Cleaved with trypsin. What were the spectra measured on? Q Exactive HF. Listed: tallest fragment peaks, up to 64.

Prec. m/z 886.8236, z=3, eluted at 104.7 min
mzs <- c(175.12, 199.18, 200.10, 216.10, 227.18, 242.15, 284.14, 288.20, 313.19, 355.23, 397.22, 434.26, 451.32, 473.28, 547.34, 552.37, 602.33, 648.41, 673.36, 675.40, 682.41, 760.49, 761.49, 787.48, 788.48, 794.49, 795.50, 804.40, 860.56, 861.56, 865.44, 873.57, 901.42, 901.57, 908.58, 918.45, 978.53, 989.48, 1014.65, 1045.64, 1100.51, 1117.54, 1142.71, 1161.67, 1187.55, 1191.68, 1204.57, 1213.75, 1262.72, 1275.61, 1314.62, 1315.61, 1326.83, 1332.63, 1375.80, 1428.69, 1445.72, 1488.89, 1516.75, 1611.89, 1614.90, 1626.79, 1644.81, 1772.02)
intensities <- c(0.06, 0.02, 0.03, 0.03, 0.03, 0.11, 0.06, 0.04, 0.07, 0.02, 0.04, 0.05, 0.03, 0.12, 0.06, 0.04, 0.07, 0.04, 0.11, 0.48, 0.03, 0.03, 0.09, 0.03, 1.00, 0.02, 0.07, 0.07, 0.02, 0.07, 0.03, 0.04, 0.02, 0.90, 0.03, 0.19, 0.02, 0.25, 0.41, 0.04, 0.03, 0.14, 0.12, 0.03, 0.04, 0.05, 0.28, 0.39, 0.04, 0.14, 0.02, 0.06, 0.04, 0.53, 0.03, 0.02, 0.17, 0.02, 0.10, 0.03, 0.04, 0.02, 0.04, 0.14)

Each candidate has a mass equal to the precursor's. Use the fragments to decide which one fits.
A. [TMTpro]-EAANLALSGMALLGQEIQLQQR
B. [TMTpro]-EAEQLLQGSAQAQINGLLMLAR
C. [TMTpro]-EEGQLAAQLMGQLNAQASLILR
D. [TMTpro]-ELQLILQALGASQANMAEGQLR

D, sequence [TMTpro]-ELQLILQALGASQANMAEGQLR. The number of matched b and y ions is 2 for A, 2 for B, 3 for C and 24 for D.

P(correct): 0.99
Interpreted peaks: 175.12 [y1] | 288.20 [y2] | 473.28 [y4] | 602.33 [y5] | 673.36 [y6] | 804.40 [y7] | 918.45 [y8] | 989.48 [y9] | 1117.54 [y10] | 1204.57 [y11] | 1275.61 [y12] | 1332.63 [y13] | 1445.72 [y14] | 1516.75 [y15] | 1644.81 [y16] | 434.26 [b1] | 547.34 [b2] | 675.40 [b3] | 788.48 [b4] | 901.57 [b5] | 1014.65 [b6] | 1142.71 [b7] | 1213.75 [b8] | 1326.83 [b9] | 901.42 [y8-NH3] | 1100.51 [y10-NH3] | 1187.55 [y11-NH3] | 1314.62 [y13-H2O] | 1315.61 [y13-NH3] | 1428.69 [y14-NH3] | 1626.79 [y16-H2O] | 760.49 [a4] | 873.57 [a5] | 199.18 [internal LI-CO] | 200.10 [internal QA] | 216.10 [internal SQ] | 227.18 [internal LI] | 242.15 [internal LQ] | 313.19 [internal LQA] | 355.23 [internal LQL]